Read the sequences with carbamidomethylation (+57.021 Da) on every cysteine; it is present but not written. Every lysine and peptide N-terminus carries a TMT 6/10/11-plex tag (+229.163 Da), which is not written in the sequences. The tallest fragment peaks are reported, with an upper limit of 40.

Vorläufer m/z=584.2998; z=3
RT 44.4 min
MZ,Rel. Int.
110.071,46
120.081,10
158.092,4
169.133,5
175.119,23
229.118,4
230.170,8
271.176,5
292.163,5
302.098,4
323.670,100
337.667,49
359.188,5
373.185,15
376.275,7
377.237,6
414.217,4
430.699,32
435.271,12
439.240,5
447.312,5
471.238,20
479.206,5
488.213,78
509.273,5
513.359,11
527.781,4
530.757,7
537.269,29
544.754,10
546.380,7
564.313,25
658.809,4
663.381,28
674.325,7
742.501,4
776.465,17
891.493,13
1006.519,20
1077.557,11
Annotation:
175.119,y1 +R
435.271,y3 +FI
564.313,y4 +E
663.381,y5 +V
776.465,y6 +L
891.493,y7 +D
1006.519,y8 +N[Deamidated]
1077.557,y9 +A
377.237,b1 +F
537.269,b2 +C
674.325,b3 +H
337.667,b3^2+
373.185,b4^2+ +A
430.699,b5^2+ +N[Deamidated]
488.213,b6^2+ +D
544.754,b7^2+ +L
658.809,b9^2+ +VE
158.092,y1-17
271.176,y2-17
479.206,b6-18^2+
509.273,a2
229.118,int. DL
302.098,int. AN[Deamidated]D
110.071,immonium H
120.081,immonium F
230.170,cleaved tag
Top candidate: FCHAN[Deamidated]DLVEFIR 99%
Mods: deamidation on N5; Calculated mass: 1749.8711 Da; Precursor error: +3.7 ppm; Share of listed intensity explained: 71%; Bonds covered: 10 of 11; Protein: Methylenetetrahydrofolate reductase (metF, A0A6P1ZMM6); Organism: Oceanidesulfovibrio marinus

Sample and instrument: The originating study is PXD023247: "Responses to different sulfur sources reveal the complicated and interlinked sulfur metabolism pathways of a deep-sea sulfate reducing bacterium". Species: Oceanidesulfovibrio marinus. Conditions of this sample: run type: fraction series; strain: CS1; material: cells. Proteins were cut into peptides with trypsin. These are HCD spectra acquired on Q Exactive Plus.